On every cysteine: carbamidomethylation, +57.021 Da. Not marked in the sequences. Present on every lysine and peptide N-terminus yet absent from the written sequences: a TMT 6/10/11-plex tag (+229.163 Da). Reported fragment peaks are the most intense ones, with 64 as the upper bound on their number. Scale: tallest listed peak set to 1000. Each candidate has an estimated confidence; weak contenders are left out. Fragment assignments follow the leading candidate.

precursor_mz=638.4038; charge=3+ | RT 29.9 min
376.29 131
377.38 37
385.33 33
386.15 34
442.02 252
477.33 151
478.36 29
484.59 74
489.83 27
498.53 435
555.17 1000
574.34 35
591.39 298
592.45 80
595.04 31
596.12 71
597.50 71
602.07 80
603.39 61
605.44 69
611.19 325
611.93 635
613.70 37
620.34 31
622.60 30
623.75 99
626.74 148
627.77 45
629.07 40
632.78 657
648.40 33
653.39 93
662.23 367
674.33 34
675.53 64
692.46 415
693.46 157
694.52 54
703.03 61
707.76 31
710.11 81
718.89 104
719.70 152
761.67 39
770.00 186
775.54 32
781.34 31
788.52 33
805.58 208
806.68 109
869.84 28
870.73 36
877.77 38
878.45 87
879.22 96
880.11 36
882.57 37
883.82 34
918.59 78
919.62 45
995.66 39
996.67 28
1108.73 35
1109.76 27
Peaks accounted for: {"y1": 376.29, "y2": 477.33, "y3": 591.39, "y4": 692.46, "y5": 805.58, "y6": 918.59, "b6": 882.57, "b6++": 442.02, "b7": 995.66, "b7++": 498.53, "b8": 1108.73, "b8++": 555.17, "b9++": 611.19, "b10++": 662.23, "b11++": 718.89, "y3-NH3": 574.34, "y5-NH3": 788.52, "b11-H2O++": 710.11, "b10-NH3++ or b10-H2O++": 653.39, "parent-H2O+++": 632.78, "y1 isotope": 377.38, "y2 isotope": 478.36, "y3 isotope": 592.45, "y4 isotope": 693.46, "y5 isotope": 806.68, "y6 isotope": 919.62, "b7 isotope": 996.67, "b8 isotope": 1109.76}
Candidate sequences:
1) RSPALQILLTNTK (confidence 99%)
Theoretical neutral mass: 1912.1875 Da
Precursor mass error: +1.1 ppm
Intensity explained: 66%
Backbone bonds with an ion: 7 of 12
From protein: Mevalonate kinase (MVK, Q03426)
Protein's organism: Homo sapiens
Neutral mass: 1912.190 Da
Residues whose order the peaks leave open: R1-Q6

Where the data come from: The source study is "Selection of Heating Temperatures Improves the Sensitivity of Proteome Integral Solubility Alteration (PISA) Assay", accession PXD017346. Material from Homo sapiens was analysed. Sample details: material: cell line lysate. Cleavage enzyme: trypsin. How were the spectra acquired? On Orbitrap Fusion, using CID. Fragments were measured at unit resolution, so match them within 0.5 m/z.